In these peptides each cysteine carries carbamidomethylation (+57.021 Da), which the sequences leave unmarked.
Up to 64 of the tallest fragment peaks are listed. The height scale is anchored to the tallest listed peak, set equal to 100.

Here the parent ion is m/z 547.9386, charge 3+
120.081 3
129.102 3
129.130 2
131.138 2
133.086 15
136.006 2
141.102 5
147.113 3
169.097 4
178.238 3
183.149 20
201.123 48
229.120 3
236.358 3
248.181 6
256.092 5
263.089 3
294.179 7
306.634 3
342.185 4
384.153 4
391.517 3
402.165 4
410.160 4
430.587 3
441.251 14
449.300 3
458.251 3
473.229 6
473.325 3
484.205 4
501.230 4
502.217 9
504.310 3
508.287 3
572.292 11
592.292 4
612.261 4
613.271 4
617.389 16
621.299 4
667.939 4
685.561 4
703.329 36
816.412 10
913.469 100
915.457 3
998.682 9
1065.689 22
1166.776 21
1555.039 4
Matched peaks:
147.113,y1 +K
294.179,y2 +F
441.251,y3 +F
572.292,y4 +M
703.329,y5 +M
816.412,y6 +I
913.469,y7 +P
229.120,b2 +DI
502.217,b5 +DGT
129.102,y1-18
484.205,b5-18
612.261,b6-18
201.123,a2
263.089,int MM
342.185,int PIM
402.165,int DGTQ
410.160,int MMF
473.229,int PIMM
120.081,imm(F)
Candidate sequences:
1) DIDGTQVPIMMFFK: secure
Modified residues: none | Chemical formula: C75H116N16O21S2 | Theoretical neutral mass: 1640.7942 Da | Precursor mass error: -0.2 ppm | Bond coverage: 9 of 13 | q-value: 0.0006 | Observed mass: 1640.794 Da | Residues whose order the peaks leave open: D1-I2, D3-T5, Q6-V7

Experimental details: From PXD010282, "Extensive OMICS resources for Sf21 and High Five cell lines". Species listed for the study: Spodoptera frugiperda and Trichoplusia ni. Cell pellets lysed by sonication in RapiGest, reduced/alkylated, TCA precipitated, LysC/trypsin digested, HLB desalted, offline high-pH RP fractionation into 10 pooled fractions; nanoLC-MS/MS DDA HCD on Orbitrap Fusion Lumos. Experimental condition: strain: High Five; material: cells; extract: tryptic peptides, high pH reversed-phase prefractionated; method: MaxQuant Andromeda peak list, HCD FTMS. Enzymatic digestion was performed using trypsin. Fragment m/z values are singly charged equivalents where a charge could be assigned, and as recorded otherwise.